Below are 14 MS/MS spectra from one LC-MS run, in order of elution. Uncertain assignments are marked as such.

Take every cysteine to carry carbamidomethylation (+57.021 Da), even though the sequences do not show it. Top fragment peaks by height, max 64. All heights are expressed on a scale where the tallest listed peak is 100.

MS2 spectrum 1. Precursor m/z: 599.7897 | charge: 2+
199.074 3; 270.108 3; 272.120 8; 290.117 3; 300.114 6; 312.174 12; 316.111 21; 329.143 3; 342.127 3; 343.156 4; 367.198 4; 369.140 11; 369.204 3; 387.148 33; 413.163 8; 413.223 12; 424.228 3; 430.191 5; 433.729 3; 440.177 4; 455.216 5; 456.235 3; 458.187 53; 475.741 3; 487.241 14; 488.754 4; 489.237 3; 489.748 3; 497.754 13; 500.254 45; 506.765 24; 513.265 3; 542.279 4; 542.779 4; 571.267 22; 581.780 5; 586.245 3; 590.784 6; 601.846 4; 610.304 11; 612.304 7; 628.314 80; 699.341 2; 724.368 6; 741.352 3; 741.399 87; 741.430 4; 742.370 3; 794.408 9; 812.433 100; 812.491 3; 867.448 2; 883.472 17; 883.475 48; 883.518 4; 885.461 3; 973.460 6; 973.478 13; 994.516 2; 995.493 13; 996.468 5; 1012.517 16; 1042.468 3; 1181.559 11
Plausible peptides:
  DAQ(deam)AALQSTHR 0.99
PTMs: deamidation on Q3 | Organism: Caulobacter vibrioides | Measured neutral mass: 1197.565 Da
Labelled peaks:
312.174 y2
316.111 b3
369.140 b4-H2O
387.148 b4
413.223 y3
430.191 a5
433.729 y8-NH3(2+)
440.177 b5-H2O
458.187 b5
497.754 y9-H2O(2+)
500.254 y4
506.765 y9(2+)
542.279 y10(2+)
542.779 y10(2+) isotope
571.267 b6
590.784 precursor-H2O(2+)
610.304 y5-H2O
628.314 y5
699.341 b7
724.368 y6-NH3
741.399 y6
812.433 y7
883.475 y8
994.516 y9-H2O
995.493 y9-NH3
1012.517 y9

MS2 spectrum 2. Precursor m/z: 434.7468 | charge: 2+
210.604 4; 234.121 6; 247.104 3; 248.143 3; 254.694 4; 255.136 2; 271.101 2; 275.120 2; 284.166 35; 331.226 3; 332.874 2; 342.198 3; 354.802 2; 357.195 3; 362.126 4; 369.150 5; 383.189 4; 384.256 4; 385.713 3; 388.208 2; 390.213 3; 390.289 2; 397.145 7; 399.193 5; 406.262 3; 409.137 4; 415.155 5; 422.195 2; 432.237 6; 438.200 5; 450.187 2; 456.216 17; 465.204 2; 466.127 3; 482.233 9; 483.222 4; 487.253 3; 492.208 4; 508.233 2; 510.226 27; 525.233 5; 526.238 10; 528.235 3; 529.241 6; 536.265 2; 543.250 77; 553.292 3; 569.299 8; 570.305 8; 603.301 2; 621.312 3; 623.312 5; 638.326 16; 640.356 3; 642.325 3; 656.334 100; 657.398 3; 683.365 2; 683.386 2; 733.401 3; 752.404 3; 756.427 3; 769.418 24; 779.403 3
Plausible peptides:
  VLLSGDHK 0.99
PTMs: none | Organism: Caulobacter vibrioides | Measured neutral mass: 867.479 Da | Specificity: one end was not made by the enzyme
Labelled peaks:
284.166 y2
397.145 int. SGDH
399.193 y3
438.200 y4-H2O
456.216 y4
525.233 y5-H2O
543.250 y5
638.326 y6-H2O
656.334 y6
752.404 y7-NH3
769.418 y7

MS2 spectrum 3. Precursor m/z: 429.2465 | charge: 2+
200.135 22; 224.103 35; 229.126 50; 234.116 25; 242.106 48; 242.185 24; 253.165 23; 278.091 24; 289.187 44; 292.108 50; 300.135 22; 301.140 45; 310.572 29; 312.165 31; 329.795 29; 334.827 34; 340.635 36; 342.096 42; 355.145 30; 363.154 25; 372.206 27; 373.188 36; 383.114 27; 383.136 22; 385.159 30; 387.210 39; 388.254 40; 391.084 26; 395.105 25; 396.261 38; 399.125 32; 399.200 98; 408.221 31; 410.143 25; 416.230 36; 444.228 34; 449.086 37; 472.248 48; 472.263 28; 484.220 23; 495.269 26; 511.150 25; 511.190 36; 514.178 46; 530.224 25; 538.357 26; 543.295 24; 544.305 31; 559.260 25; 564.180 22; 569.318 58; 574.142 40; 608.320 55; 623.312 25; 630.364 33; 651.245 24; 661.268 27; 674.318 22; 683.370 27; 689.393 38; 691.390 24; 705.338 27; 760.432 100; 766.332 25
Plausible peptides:
  PAMVAVAAK 0.98
PTMs: none | Organism: Caulobacter vibrioides | Measured neutral mass: 856.478 Da
Labelled peaks:
289.187 y3
300.135 b3
372.206 y8-NH3(2+)
388.254 y4
399.200 b4
569.318 b6
689.393 y7
760.432 y8

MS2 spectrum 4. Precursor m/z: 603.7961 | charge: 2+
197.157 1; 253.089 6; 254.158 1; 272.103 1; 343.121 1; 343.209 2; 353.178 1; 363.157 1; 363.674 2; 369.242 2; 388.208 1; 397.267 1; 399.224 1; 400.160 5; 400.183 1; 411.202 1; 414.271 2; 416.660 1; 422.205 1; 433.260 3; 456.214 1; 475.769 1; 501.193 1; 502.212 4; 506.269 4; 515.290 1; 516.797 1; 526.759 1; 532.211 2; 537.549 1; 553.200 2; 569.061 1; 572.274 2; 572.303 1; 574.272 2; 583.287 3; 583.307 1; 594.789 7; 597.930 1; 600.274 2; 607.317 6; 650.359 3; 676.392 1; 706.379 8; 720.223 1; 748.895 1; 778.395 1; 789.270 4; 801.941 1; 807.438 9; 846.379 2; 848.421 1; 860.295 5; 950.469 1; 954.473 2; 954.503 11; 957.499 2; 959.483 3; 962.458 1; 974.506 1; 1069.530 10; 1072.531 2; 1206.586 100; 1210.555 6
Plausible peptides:
  HDFTVTYAPR 0.99
PTMs: none | Organism: Caulobacter vibrioides | Measured neutral mass: 1205.578 Da | Specificity: one end was not made by the enzyme
Labelled peaks:
253.089 b2
254.158 y2-H2O
343.209 y3
400.160 b3
506.269 y4
526.759 y9-NH3(2+)
594.789 precursor-H2O(2+)
600.274 b5
607.317 y5
706.379 y6
807.438 y7
846.379 b7-H2O
954.503 y8
1069.530 y9
1206.586 precursor

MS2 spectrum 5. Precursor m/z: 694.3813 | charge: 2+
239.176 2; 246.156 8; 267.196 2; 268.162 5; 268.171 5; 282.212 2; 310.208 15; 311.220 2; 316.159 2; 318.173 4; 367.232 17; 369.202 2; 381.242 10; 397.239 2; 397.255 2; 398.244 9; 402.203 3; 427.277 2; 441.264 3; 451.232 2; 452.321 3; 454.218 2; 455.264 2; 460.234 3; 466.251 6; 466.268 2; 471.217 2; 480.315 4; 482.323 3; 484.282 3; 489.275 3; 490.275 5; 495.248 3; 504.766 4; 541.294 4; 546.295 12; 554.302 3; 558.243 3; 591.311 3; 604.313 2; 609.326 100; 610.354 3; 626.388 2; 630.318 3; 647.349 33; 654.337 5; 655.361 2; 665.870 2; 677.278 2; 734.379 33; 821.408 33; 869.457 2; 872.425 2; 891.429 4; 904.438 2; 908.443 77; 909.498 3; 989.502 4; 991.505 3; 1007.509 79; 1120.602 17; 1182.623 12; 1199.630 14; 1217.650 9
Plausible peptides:
  GIPIVSSSTGGVSAR 0.99
PTMs: none | Organism: Caulobacter vibrioides | Measured neutral mass: 1386.748 Da | Specificity: one end was not made by the enzyme
Labelled peaks:
246.156 y2
268.162 b3
316.159 y3-NH3
381.242 b4
402.203 y9-H2O(2+)
452.321 a5
480.315 b5
489.275 y5
495.248 y11-H2O(2+)
546.295 y6
609.326 y13(2+)
630.318 y7-NH3
647.349 y7
665.870 y14(2+)
734.379 y8
821.408 y9
891.429 y10-NH3
908.443 y10
989.502 y11-H2O
1007.509 y11
1120.602 y12
1199.630 y13-H2O
1217.650 y13

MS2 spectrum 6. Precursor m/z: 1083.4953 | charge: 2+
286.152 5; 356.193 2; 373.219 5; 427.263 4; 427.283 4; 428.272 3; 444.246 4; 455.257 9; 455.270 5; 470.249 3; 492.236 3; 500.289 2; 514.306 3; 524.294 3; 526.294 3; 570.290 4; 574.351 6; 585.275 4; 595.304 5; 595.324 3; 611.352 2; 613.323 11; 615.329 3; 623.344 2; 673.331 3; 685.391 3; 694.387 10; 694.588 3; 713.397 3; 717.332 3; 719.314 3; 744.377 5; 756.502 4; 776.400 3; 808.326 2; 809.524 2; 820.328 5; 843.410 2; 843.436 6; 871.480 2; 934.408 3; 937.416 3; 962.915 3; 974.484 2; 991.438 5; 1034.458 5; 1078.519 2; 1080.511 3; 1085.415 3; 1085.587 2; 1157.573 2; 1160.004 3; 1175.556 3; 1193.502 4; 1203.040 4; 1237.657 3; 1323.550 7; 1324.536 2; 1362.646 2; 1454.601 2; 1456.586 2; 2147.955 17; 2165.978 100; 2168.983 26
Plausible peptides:
  AVAGGVASVMMNSGQSCN(deam)APTR 0.85
  AVAGGVASVMMNSGQ(deam)SCNAPTR 0.10
These differ only in where the modification sits.
PTMs: deamidation on N18 | Organism: Caulobacter vibrioides | Measured neutral mass: 2164.976 Da
Labelled peaks, taking the likeliest candidate:
356.193 b5
373.219 y3
427.263 a6
455.257 b6
526.294 b7
595.324 b8-H2O
613.323 b8
694.387 b9-H2O
719.314 y6
843.436 b10
934.408 y8
962.915 y19(2+)
974.484 b11
991.438 y9
1175.556 b13
1323.550 y12
1454.601 y13
2165.978 precursor

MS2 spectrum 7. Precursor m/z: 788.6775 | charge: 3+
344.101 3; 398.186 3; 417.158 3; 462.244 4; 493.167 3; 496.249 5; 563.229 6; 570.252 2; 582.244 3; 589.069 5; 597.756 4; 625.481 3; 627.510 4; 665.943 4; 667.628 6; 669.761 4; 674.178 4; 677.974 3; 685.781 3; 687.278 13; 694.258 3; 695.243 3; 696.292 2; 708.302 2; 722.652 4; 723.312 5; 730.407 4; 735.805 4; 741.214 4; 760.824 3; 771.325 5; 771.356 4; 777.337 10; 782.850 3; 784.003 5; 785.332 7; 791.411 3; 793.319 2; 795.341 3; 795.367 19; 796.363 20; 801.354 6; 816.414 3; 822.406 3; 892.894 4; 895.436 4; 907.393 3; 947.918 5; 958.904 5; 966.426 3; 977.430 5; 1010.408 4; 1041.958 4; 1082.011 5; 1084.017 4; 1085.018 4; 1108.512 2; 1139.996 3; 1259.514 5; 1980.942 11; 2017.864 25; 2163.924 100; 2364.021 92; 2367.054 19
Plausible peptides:
  AQFSM(ox)VYDHYDPVPQHVADE 0.75
  another sequence or form 0.25
Measured neutral mass: 2363.011 Da
Labelled peaks:
398.186 y7(2+)
496.249 y9(2+)
563.229 b5-H2O
570.252 y5
687.278 b11(2+)
735.805 b12(2+)
785.332 b13(2+)
795.367 y7
966.426 b16(2+)
2017.864 y17
2364.021 precursor

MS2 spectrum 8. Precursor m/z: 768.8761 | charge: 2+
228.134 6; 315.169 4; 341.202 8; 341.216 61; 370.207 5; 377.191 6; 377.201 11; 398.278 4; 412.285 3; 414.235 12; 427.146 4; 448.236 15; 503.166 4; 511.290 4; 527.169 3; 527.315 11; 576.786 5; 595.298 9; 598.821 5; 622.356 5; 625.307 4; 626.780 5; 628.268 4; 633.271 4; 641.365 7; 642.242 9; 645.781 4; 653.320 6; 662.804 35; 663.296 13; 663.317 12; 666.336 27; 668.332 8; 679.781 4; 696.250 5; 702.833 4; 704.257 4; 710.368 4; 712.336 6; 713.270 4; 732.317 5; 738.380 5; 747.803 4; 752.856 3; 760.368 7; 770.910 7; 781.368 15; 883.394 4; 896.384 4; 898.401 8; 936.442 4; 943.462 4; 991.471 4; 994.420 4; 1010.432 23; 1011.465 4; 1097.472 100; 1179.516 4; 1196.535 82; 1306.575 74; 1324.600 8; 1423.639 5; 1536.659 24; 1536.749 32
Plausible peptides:
  IVQVSNDDAFAMAR 0.99
PTMs: none | Organism: Caulobacter vibrioides | Measured neutral mass: 1535.738 Da | Specificity: one end was not made by the enzyme
Labelled peaks:
228.134 int. VQ
315.169 int. QVS
341.216 b3
377.201 y3
414.235 int. VQVS
448.236 y4
527.315 b5
595.298 y5
641.365 b6
662.804 y12(2+)
666.336 y6
712.336 y13(2+)
738.380 b7-H2O
760.368 precursor-NH3(2+)
781.368 y7
896.384 y8
1010.432 y9
1097.472 y10
1179.516 y11-NH3
1196.535 y11
1306.575 y12-H2O
1324.600 y12
1423.639 y13
1536.749 precursor

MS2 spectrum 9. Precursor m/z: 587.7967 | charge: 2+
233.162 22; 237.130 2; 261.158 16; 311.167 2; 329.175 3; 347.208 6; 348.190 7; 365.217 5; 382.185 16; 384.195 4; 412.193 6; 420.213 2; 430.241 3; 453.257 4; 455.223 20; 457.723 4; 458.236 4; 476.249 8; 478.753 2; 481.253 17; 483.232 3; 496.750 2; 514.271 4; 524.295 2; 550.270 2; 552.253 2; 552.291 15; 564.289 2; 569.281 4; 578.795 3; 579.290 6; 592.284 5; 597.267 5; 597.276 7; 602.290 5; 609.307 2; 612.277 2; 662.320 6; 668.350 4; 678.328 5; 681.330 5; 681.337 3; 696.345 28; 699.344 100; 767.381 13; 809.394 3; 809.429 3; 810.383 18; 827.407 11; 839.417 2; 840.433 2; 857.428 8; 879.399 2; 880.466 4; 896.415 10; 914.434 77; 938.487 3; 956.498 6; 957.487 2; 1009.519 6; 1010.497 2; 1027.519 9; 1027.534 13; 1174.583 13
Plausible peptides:
  FLSQPFHVAE 0.99
PTMs: none | Organism: Caulobacter vibrioides | Measured neutral mass: 1173.579 Da | Specificity: one end was not made by the enzyme
Labelled peaks:
233.162 a2
261.158 b2
348.190 b3
382.185 int. PFH
420.213 b7-H2O(2+)
455.223 y4
457.723 y8(2+)
458.236 b4-H2O
476.249 b4
478.753 b8(2+)
481.253 int. PFHV
514.271 b9(2+)
552.291 int. PFHVA
578.795 precursor-H2O(2+)
602.290 y5
681.337 y6-H2O
699.344 y6
809.394 y7-H2O
810.383 y7-NH3
827.407 y7
839.417 b7-H2O
857.428 b7
896.415 y8-H2O
914.434 y8
938.487 b8-H2O
956.498 b8
1009.519 b9-H2O
1010.497 b9-NH3
1027.519 y9
1027.534 b9
1174.583 precursor

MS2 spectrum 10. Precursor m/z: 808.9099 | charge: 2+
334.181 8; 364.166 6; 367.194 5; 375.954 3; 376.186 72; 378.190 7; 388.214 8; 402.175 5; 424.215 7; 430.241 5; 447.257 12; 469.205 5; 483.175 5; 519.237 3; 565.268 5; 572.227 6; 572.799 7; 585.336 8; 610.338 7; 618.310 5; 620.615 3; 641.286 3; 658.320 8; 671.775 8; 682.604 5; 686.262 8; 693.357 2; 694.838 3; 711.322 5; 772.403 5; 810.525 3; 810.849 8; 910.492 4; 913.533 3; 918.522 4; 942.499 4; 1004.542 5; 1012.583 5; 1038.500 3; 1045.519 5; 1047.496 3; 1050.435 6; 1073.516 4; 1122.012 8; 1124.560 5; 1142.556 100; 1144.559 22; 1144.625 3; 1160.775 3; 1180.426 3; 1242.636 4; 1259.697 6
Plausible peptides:
  DLFVPAQDLVGEEGK 0.75
  another sequence or form 0.25
Measured neutral mass: 1615.805 Da
Labelled peaks:
376.186 b3
519.237 y5
618.310 y6
1045.519 y10
1124.560 y11-H2O
1142.556 y11

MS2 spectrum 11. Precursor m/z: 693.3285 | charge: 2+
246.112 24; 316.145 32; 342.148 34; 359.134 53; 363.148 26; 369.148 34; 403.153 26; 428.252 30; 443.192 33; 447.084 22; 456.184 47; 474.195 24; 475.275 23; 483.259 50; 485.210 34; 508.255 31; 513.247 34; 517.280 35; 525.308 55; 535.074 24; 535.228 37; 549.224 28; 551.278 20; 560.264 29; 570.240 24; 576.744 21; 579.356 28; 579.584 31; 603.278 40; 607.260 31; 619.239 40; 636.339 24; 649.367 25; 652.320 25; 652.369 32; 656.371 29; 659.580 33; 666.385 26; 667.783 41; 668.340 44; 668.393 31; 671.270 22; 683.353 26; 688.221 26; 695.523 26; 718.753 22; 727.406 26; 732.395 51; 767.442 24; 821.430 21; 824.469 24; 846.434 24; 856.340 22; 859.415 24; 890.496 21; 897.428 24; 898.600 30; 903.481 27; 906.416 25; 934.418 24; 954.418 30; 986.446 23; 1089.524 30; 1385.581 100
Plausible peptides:
  GDWPVIGLEGVDE 0.30
  another sequence or form 0.70
Measured neutral mass: 1384.642 Da
Labelled peaks:
359.134 b3
456.184 b4
668.340 b6

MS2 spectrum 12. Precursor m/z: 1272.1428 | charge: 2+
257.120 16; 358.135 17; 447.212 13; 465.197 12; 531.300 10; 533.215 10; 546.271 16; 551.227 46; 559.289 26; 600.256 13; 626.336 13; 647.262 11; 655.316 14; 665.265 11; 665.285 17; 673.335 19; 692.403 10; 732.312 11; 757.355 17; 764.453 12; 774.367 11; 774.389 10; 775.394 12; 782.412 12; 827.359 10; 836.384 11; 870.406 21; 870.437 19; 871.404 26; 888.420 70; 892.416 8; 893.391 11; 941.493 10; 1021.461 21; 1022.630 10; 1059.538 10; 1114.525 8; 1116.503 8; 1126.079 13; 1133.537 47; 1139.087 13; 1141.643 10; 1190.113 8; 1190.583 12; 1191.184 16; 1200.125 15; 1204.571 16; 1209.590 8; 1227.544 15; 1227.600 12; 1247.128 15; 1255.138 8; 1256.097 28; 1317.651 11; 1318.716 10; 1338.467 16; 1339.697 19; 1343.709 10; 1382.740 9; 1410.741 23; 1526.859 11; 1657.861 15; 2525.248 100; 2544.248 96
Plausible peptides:
  MLNSINTNPGALLALQNLNSTNTE 0.90
PTMs: none | Organism: Caulobacter vibrioides | Measured neutral mass: 2542.271 Da | Specificity: one end was not made by the enzyme
Labelled peaks:
533.215 y5-H2O
551.227 y5
559.289 b5
647.262 y6-H2O
655.316 b6-H2O
665.265 y6
673.335 b6
757.355 b7-NH3
774.389 b7
870.406 b8-H2O
871.404 b8-NH3
888.420 b8
892.416 y8
1116.503 y10-NH3
1133.537 y10
1204.571 y11
1209.590 b12-NH3
1317.651 y12
1339.697 b13
1382.740 a14
1410.741 b14

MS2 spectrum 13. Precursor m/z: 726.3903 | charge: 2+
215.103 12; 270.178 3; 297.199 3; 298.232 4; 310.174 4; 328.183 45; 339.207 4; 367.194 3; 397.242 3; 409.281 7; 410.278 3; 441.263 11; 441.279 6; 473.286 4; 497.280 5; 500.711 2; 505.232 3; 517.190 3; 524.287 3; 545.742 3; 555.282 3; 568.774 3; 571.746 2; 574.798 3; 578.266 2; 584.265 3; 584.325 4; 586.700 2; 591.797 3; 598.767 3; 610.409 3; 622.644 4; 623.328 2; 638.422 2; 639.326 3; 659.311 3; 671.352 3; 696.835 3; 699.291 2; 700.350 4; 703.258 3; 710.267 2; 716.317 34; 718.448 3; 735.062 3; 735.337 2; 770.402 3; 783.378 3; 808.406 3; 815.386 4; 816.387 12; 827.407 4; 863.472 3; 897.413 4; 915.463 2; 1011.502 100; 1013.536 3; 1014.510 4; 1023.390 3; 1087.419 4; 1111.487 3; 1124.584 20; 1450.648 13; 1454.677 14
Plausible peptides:
  DVILPVVPMFHAN 0.80
  another sequence or form 0.20
Measured neutral mass: 1450.766 Da
Labelled peaks:
215.103 b2
310.174 b3-H2O
328.183 b3
409.281 int. LPVV
441.263 b4
524.287 int. PVVPM
584.265 int. PMFHA
671.352 int. PVVPMF
699.291 y6-NH3
716.317 y6
718.448 b7-H2O
815.386 y7
897.413 y8-NH3
1011.502 y9
1124.584 y10

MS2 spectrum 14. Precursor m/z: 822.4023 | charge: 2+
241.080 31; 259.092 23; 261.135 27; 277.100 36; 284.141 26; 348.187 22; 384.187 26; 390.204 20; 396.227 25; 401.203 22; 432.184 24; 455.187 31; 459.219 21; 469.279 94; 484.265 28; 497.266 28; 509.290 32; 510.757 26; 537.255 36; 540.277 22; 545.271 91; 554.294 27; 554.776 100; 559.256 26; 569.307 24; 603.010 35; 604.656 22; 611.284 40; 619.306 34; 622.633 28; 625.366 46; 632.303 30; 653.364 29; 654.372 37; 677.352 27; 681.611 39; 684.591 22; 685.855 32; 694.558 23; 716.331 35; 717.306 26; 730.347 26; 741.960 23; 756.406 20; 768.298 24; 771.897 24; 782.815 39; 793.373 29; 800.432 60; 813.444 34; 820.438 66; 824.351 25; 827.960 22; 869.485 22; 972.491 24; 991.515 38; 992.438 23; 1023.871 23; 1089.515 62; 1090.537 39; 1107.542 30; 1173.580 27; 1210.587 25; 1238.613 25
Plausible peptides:
  TPNALGVFGYSFLEE 0.99
PTMs: none | Organism: Caulobacter vibrioides | Measured neutral mass: 1642.790 Da | Specificity: one end was not made by the enzyme
Labelled peaks:
259.092 y2-H2O
277.100 y2
384.187 b4
469.279 a5
497.266 b5
537.255 y4
554.294 b6
625.366 a7
653.364 b7
800.432 b8
1090.537 b11-NH3
1107.542 b11

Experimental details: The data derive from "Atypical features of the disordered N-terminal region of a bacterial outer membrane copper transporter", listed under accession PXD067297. Sample organism: Caulobacter vibrioides NA1000. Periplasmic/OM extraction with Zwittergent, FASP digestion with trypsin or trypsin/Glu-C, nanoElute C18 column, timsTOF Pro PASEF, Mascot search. The sample: strain: NA1000; medium: PYE. The peptides result from digestion with trypsin. Data acquired on timsTOF Pro.